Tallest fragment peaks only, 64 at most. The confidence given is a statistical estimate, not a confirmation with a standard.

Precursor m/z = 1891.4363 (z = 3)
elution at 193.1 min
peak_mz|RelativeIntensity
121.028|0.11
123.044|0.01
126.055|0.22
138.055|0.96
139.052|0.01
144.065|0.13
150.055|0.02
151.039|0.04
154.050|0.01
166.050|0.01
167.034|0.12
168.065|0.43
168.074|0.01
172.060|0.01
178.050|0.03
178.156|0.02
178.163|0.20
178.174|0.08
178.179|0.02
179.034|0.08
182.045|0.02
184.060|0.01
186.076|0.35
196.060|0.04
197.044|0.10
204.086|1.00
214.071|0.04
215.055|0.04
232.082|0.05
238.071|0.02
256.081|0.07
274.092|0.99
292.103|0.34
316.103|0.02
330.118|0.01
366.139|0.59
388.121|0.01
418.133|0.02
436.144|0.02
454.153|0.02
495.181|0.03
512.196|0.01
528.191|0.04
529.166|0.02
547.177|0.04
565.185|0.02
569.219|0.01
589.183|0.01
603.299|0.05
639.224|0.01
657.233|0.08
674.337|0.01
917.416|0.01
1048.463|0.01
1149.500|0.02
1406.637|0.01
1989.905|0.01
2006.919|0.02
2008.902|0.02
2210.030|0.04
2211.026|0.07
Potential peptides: no peptide assigned
Observed mass: 5671.287 Da

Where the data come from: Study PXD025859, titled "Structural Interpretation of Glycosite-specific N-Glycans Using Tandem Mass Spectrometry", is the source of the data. Sample details: organism: Mus musculus; material: brain; treatment: untreated; extract: C18 desalting, MAX then HILIC glycopeptide enrichment. The protein sample was treated with trypsin for digestion. Recorded with HCD fragmentation (instrument: Orbitrap Fusion Lumos).